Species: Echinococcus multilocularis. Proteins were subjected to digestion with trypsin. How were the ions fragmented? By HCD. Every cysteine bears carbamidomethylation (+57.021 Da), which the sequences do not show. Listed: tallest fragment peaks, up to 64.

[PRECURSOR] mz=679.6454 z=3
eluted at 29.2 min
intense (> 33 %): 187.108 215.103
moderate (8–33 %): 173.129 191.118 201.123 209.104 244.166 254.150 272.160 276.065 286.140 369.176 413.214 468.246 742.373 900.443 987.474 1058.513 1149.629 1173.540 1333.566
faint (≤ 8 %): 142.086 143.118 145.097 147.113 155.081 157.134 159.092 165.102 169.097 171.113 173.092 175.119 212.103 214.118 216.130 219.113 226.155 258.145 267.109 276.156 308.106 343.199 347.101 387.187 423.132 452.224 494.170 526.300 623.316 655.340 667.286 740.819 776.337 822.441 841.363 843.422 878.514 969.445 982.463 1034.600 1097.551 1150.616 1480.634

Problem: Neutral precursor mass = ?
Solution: Computed: 2035.914 Da. Method: (m/z − 1.00728) × 3.

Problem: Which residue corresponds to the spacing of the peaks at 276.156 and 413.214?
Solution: The gap is 137.058, which matches histidine (H), residue mass 137.059.

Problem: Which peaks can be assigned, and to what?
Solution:
* 147.113 = y1 +K
* 276.156 = y2 +E
* 413.214 = y3 +H
* 526.300 = y4 +I
* 655.340 = y5 +E
* 742.373 = y6 +S
* 843.422 = y7 +T
* 900.443 = y8 +G
* 987.474 = y9 +S
* 1058.513 = y10 +A
* 1173.540 = y11 +D
* 1333.566 = y12 +C
* 667.286 = y12++
* 1480.634 = y13 +F
* 740.819 = y13++
* 776.337 = y14++ +A
* 215.103 = b2 +DV
* 286.140 = b3 +A
* 387.187 = b4 +T
* 369.176 = b4-H2O
* 468.246 = b5-H2O
* 187.108 = a2
* 258.145 = a3
* 143.118 = int VA-CO
* 145.097 = int AT-CO
* 155.081 = int AT-H2O
* 171.113 = int VA
* 173.092 = int AT
* 173.129 = int TV-CO
* 191.118 = int AF-CO
* 201.123 = int TV
* 219.113 = int AF
* 254.150 = int VAT-H2O
* 267.109 = int HE
* 272.160 = int VAT
* 276.065 = int CD
* 308.106 = int FC
* 343.199 = int ATVA
* 347.101 = int CDA
* 423.132 = int FCD
* 494.170 = int AFCD

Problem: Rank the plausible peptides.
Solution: DVATVAFCDASGTSEIHEK
Probability correct: 99%
Probable second peptide in the scan: AHDGVSILIYNR (2+, m/z 679.36): y1 175.119, b2 209.104, y3 452.224, y7 878.514, y9 1034.600, y10 1149.629